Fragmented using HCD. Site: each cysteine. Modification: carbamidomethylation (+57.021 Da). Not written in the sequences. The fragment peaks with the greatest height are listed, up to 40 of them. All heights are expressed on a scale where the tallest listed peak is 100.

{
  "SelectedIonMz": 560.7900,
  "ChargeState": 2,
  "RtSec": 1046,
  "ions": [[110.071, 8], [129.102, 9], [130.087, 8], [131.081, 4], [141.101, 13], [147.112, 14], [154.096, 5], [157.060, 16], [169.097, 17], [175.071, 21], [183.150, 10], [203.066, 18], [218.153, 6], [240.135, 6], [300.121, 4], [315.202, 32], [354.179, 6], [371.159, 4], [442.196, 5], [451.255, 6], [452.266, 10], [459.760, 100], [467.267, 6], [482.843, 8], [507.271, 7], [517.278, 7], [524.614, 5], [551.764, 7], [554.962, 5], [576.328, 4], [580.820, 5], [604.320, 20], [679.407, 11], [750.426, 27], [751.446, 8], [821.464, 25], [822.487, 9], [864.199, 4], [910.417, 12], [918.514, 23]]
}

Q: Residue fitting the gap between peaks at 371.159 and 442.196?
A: The distance between the peaks is 71.037, which fits the residue mass of alanine (A), 71.037.

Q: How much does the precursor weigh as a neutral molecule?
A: 1119.565 Da [(m/z − 1.00728) × 2].

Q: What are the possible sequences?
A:
  SDPAANLHPAK (high, 99%)

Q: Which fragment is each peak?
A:
immonium H	110.071
y1-H2O	129.102
y1-NH3	130.087
internal PA-CO	141.101
y1	147.112
internal PA	169.097
a2	175.071
b2	203.066
y2	218.153
internal PAA	240.135
b3	300.121
y3	315.202
internal PAAN	354.179
b4	371.159
b5	442.196
y9-NH3++	451.255
y4	452.266
y9++	459.760
y10++	517.278
internal PAANLH	604.320
y7	750.426
y8	821.464
y9	918.514

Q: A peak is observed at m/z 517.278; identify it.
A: Ion: y10++. m/z: 517.278. Corresponds to the last 10 residues (DPAANLHPAK), charge 2+.

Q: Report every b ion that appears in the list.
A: b2, b3, b4 and b5.

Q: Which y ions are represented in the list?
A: y1, y2, y3, y4, y7, y8, y9 and y10.

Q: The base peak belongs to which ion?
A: That's y9++ at m/z 459.760, in other words the last 9 residues (PAANLHPAK), charge 2+.